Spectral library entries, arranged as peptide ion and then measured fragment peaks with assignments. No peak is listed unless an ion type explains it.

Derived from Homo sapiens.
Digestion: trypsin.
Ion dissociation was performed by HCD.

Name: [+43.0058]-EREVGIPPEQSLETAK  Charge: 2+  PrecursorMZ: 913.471
129.102 8 y_1-H2O
130.086 5 y_1-NH3
147.113 12 y_1
200.140 2 y_2-H2O
201.124 2 y_2-NH3
218.150 8 y_2
312.131 2 b_2-NH3
319.198 15 y_3
324.155 4 int PPE
430.230 4 y_4-H2O
441.174 3 b_3-NH3
448.241 7 y_4
452.215 10 int PPEQ
458.200 3 b_3
529.275 2 a_4
539.247 9 int PPEQS
557.267 5 b_4
561.326 4 y_5
597.265 3 b_5-NH3
614.291 11 b_5
648.357 5 y_6
652.331 6 int PPEQSL
699.380 41 a_6
709.362 2 b_6-H2O
727.375 100 b_6
776.414 2 y_7
824.429 4 b_7
827.444 7 y_15++
904.463 4 parent-H2O++
1002.512 7 y_9
1022.526 4 a_9
1050.523 11 b_9
1081.552 6 y_10-H2O
1099.565 42 y_10
1150.589 2 a_10
1178.577 6 b_10
1237.622 3 a_11
1247.597 3 b_11-H2O
1265.615 5 b_11
1350.702 5 a_12
1378.694 5 b_12
1479.752 5 a_13
1507.743 11 b_13
1608.786 3 b_14
1651.826 2 a_15
1679.824 3 b_15
Match confidence: very strong, 99%

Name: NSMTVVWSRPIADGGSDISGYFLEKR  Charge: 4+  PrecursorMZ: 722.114
136.075 24 imm. Y
159.092 9 imm. W
173.128 26 int TV-CO
174.087 30 a_2
175.119 27 y_1
201.123 29 int TV
202.082 36 b_2
300.192 8 int TVV
303.213 20 y_2
315.112 14 b_3-H2O
316.096 14 b_3-NH3
333.123 10 b_3
416.159 23 b_4-H2O
432.257 12 y_3
434.172 10 b_4
456.750 18 y_7++
500.264 26 y_8++
545.342 18 y_4
556.809 8 y_9++
692.407 34 y_5
855.476 11 y_6
912.490 69 y_7
912.959 30 y_17++
982.510 14 y_8-NH3
999.521 100 y_8
1025.533 10 y_19-H2O++
1034.533 10 y_19++
1061.539 10 b_9
1112.617 19 y_9
1127.564 47 y_20++
1177.099 20 y_21++
1226.647 9 y_22++
1227.653 10 y_10
1428.722 13 y_13
Match confidence: very strong, 99%

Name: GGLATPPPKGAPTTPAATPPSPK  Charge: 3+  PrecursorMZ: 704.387
129.102 26 y_1-H2O
228.134 35 b_3
240.133 11 int PAA
244.165 29 y_2
282.145 17 int PPS
299.170 12 b_4
354.213 11 int PKGA
372.223 14 a_5
382.207 12 b_5-H2O
400.217 14 b_5
433.242 25 y_9++
525.301 100 y_5
548.320 18 int PPPKGA
626.351 18 y_6
697.381 20 y_7
750.417 12 y_8-H2O
768.420 16 y_8
798.940 13 y_17-H2O++
807.943 49 y_17++
847.465 29 y_9-H2O
856.469 57 y_18++
865.476 46 y_9
1164.622 17 y_12
Match confidence: very strong, 99%

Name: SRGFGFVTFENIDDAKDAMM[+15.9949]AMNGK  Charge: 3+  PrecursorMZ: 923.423
120.080 45 imm. F
129.102 90 y_1-H2O
130.086 15 y_1-NH3
147.113 26 y_1
186.123 14 y_2-H2O
200.139 21 int AK
201.124 14 int VT
204.134 54 y_2
221.128 21 int TF-CO
244.141 15 b_2
249.123 14 int TF
277.118 17 int FE
301.149 24 y_3-NH3
318.176 64 y_3
350.120 15 int AMM[+15.9949]
391.161 16 int FEN
417.717 16 b_8-H2O++
449.216 26 y_4
491.251 20 b_9-H2O++
520.252 34 y_5
556.751 15 y_10++
564.778 17 b_10++
603.292 29 y_6-CH4SO
621.802 15 b_11++
652.320 47 b_6
667.291 17 y_6
678.344 16 b_12++
723.395 32 a_7
734.336 15 y_7-CH4SO
751.386 100 b_7
805.372 30 y_8-CH4SO
824.446 13 a_8
834.423 41 b_8-H2O
852.435 87 b_8
869.367 22 y_8
902.087 24 parent-CH4SO+++
920.393 46 y_9-CH4SO
941.448 13 b_17-H2O++
950.442 36 b_17++
971.505 37 a_9
984.393 36 y_9
999.505 49 b_9
1048.494 24 y_10-CH4SO
1128.544 67 b_10
1242.588 70 b_11
1349.575 40 y_13-CH4SO
1413.576 22 y_13
1470.699 39 b_13
1585.724 66 b_14
1656.765 27 b_15
Match confidence: strong, 90%
Could also be: SRGFGFVTFENIDDAKDAM[+15.9949]MAMNGK, very weak, 5%

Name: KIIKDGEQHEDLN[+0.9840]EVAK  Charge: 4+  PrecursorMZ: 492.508
101.071 9 imm. Q
102.055 38 imm. E
110.071 48 imm. H
129.102 100 y_1-H2O
130.086 20 y_1-NH3
147.112 38 y_1
200.139 10 b_5+++
201.123 32 y_2-NH3
218.150 15 y_2
431.886 17 b_11+++
446.262 15 y_4
488.249 54 parent-NH3++++
488.501 48 parent-NH3++++ M+1
528.257 9 y_9++
538.245 13 y_14+++
561.289 22 y_5
583.275 9 y_10-H2O++
589.816 22 b_10++
613.643 12 y_16+++
638.806 15 b_11-NH3++
674.376 11 y_6
742.827 9 y_13++
806.878 10 y_14++
817.392 10 b_14-NH3++
825.901 11 b_14++
Match confidence: very strong, 99%